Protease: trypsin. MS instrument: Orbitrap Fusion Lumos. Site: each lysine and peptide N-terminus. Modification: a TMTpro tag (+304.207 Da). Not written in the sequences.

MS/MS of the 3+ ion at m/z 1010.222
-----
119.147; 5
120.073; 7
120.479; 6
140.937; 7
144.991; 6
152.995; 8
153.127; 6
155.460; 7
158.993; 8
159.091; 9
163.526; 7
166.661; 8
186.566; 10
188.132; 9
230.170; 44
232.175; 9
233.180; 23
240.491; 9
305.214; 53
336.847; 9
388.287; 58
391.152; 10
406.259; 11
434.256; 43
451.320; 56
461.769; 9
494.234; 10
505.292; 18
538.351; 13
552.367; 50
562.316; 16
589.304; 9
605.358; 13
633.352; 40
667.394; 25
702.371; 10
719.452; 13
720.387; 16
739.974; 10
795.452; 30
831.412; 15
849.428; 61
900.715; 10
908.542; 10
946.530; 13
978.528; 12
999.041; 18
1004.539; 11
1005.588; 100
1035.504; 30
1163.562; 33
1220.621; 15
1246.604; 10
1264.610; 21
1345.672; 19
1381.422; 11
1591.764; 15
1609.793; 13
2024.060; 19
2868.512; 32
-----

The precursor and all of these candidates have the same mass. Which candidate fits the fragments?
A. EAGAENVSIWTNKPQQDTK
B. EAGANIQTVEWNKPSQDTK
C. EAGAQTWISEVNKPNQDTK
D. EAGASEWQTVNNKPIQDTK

D
Count of matched b and y ions: 8 for A, 8 for B, 8 for C and 18 for D.

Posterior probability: 99%
Assignments: 451.32 -> y1; 552.37 -> y2; 667.39 -> y3; 795.45 -> y4; 908.54 -> y5; 1005.59 -> y6; 719.45 -> y7^2+; 434.26 -> b1; 505.29 -> b2; 562.32 -> b3; 633.35 -> b4; 720.39 -> b5; 849.43 -> b6; 1035.50 -> b7; 1163.56 -> b8; 1264.61 -> b9; 1591.76 -> b12; 2024.06 -> b13; 702.37 -> b5-H2O; 831.41 -> b6-H2O; 1246.60 -> b9-H2O; 1345.67 -> b10-H2O; 406.26 -> a1; 605.36 -> a4; 1004.54 -> prec-NH3^3+; 159.09 -> imm(W); 305.21 -> intact tag